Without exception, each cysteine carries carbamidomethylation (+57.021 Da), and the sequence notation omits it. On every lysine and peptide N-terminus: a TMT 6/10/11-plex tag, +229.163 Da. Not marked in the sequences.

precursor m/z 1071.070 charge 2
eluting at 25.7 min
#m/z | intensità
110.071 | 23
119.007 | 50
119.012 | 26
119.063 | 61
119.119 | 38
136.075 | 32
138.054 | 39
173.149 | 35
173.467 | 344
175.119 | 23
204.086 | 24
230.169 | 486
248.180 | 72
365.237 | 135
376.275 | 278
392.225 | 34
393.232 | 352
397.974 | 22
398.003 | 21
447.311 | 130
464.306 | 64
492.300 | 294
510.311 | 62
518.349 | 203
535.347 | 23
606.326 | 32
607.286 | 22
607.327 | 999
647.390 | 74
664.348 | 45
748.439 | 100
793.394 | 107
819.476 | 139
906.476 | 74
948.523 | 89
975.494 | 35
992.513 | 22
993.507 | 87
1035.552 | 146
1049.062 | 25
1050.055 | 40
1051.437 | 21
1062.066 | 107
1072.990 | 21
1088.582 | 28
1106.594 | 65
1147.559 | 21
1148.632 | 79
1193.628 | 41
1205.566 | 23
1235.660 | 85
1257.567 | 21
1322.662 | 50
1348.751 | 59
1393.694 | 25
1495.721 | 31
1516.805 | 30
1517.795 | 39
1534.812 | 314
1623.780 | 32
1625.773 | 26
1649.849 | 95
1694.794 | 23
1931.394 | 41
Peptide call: YVN[Deamidated]GELSLSEATEAAK, probability 99%
Mods: deamidation on N3
Monoisotopic mass: 2140.1305 Da
Matched intensity: 80%
Cleavages seen: 15 of 15
Protein match: protein disulfide-isomerase (CTHT_0065740, G0SGB6)
Residues: 277-292
Species: Chaetomium thermophilum
Precursor neutral mass: 2140.125 Da
Order not shown by the fragments: none
Peak labels: 376.275 -> y(1) | 447.311 -> y(2) | 518.349 -> y(3) | 647.390 -> y(4) | 748.439 -> y(5) | 819.476 -> y(6) | 948.523 -> y(7) | 1035.552 -> y(8) | 1148.632 -> y(9) | 1235.660 -> y(10) | 1348.751 -> y(11) | 1534.812 -> y(13) | 1649.849 -> y(14) | 393.232 -> b(1) | 492.300 -> b(2) | 607.327 -> b(3) | 664.348 -> b(4) | 793.394 -> b(5) | 906.476 -> b(6) | 993.507 -> b(7) | 1106.594 -> b(8) | 1193.628 -> b(9) | 1322.662 -> b(10) | 1393.694 -> b(11) | 1623.780 -> b(13) | 1516.805 -> y(13)-H2O | 1517.795 -> y(13)-NH3 | 975.494 -> b(7)-H2O | 1088.582 -> b(8)-H2O | 365.237 -> a(1) | 464.306 -> a(2) | 1062.066 -> parent-H2O^2 | 136.075 -> immonium Y | 230.169 -> tag ion

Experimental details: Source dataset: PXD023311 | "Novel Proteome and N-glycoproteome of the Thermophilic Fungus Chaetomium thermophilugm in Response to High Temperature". The origin of the sample is Thermochaetoides thermophila. Conditions of this sample: strain: CGMCC 3.17990; material: mycelium; medium: CCM medium; time: 3 days growth; temperature: 30, 50 and 55 °C mixed in one TMT set; fraction: 7. Digestion enzyme: trypsin. Fragmentation was carried out by HCD, with Q Exactive Plus as the instrument.